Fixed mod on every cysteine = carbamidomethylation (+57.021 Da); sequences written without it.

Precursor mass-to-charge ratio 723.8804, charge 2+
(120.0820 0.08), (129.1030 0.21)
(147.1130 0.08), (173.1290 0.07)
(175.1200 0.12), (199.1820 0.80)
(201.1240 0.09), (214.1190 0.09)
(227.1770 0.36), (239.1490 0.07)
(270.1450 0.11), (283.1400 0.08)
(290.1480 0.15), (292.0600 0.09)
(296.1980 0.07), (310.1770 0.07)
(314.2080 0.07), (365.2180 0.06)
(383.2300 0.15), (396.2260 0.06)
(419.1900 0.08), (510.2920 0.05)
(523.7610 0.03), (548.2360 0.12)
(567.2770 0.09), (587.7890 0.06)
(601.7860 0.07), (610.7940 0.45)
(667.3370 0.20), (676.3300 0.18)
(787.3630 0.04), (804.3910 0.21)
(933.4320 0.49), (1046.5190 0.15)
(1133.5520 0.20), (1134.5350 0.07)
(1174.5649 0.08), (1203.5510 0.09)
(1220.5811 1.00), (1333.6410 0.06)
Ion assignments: 175.1200: y(1) +R | 290.1480: y(2) +S[Formyl] | 419.1900: y(3) +E | 548.2360: y(4) +E | 676.3300: y(5) +K | 804.3910: y(6) +Q | 933.4320: y(7) +E | 1046.5190: y(8) +I | 523.7610: y(8)(2+) | 1133.5520: y(9) +S | 567.2770: y(9)(2+) | 1220.5811: y(10) +S | 610.7940: y(10)(2+) | 667.3370: y(11)(2+) +I | 227.1770: b(2) +II | 314.2080: b(3) +S | 787.3630: y(6)-17 | 1203.5510: y(10)-17 | 601.7860: y(10)-18(2+) | 296.1980: b(3)-18 | 383.2300: b(4)-18 | 199.1820: a(2) | 173.1290: int IS-28 | 201.1240: int IS
Rank 1: IISSIEQKEES[Formyl]R, highly likely
Calculated mass: 1445.7362 Da
Bonds covered: 11 of 11
Observed mass: 1445.746 Da
Order not fixed by the main ion series: none

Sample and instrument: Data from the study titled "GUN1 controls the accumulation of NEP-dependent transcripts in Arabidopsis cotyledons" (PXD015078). Organism: Arabidopsis thaliana. Conditions of this sample: strain: Col-0; genotype: wild type; material: seedlings (cotyledons); treatment: lincomycin; time: 6 days after sowing; extract: soluble protein fraction. Cleavage enzyme: trypsin. The instrument in this experiment was Q Exactive.